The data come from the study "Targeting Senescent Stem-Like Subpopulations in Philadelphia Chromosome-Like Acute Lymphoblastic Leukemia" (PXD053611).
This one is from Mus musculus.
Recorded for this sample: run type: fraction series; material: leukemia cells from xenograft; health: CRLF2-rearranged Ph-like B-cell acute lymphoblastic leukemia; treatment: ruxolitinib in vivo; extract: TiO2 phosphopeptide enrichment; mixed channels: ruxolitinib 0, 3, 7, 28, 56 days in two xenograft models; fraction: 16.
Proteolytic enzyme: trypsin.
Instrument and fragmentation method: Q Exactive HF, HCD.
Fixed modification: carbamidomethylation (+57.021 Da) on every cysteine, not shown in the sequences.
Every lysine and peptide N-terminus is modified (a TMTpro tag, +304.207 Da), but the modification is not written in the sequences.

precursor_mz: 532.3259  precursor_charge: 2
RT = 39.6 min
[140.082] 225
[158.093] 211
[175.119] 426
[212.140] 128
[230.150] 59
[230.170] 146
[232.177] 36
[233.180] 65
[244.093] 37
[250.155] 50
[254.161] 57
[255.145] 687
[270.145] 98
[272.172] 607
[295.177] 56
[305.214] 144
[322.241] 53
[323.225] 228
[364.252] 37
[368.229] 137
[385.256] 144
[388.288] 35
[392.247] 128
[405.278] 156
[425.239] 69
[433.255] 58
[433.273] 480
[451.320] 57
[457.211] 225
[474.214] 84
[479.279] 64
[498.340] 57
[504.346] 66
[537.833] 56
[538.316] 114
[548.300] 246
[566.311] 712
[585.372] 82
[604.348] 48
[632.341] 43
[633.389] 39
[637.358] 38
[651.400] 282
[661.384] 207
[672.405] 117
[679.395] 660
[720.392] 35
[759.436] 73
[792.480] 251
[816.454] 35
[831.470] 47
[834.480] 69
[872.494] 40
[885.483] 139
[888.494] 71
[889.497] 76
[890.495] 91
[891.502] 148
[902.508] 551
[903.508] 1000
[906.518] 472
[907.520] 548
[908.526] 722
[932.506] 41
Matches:
1. SSSLLPR [toss-up]
2. SSSLPLR [long shot]
The peaks leave doubt about the order of one residue pair.
Observed mass: 1062.637 Da
Peak labels (first sequence): 158.093 is y(1)-NH3, 175.119 is y(1), 254.161 is y(2)-H2O, 255.145 is y(2)-NH3, 272.172 is y(2), 305.214 is tag ion, 364.252 is a(1), 368.229 is y(3)-NH3, 385.256 is y(3), 392.247 is b(1), 479.279 is b(2), 498.340 is y(4), 538.316 is a(3), 548.300 is b(3)-H2O, 566.311 is b(3), 585.372 is y(5), 651.400 is a(4), 661.384 is b(4)-H2O, 672.405 is y(6), 679.395 is b(4), 792.480 is b(5)